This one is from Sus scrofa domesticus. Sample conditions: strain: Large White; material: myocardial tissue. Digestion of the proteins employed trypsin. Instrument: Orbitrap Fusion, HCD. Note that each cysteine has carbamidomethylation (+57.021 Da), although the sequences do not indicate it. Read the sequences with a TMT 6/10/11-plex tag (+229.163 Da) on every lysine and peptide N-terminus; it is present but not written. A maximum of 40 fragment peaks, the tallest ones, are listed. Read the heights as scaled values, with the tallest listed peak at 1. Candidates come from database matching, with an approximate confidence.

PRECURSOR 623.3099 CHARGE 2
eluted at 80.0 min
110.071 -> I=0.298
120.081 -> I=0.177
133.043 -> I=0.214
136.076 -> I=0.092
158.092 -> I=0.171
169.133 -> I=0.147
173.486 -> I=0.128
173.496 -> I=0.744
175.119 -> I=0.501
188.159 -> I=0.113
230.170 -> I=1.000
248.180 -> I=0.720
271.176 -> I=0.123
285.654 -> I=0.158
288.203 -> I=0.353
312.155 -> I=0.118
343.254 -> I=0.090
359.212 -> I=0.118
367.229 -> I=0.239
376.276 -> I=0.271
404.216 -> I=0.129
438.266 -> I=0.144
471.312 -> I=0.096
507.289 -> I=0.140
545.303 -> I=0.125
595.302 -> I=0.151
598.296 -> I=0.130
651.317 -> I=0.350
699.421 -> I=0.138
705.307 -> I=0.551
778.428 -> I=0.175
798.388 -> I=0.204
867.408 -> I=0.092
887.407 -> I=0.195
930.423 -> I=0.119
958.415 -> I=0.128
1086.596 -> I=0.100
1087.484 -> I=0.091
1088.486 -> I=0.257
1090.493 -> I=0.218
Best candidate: EYEFCIR
Chance of being right: 0.99
Molecular formula: C53[13C]4H85N12[15N]O16S
Theoretical neutral mass: 1244.6062 Da
Error: -0.8 ppm
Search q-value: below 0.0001
Explained peaks:
y_1+	175.119
y_2+	288.203
y_4+	595.302
y_6+	887.407
b_1+	359.212
b_3+	651.317
b_4+	798.388
b_5+	958.415
y_1-NH3+	158.092
y_2-NH3+	271.176
a_5+	930.423
imm(F)	120.081
imm(C(cam))	133.043
imm(Y)	136.076
intact tag	230.170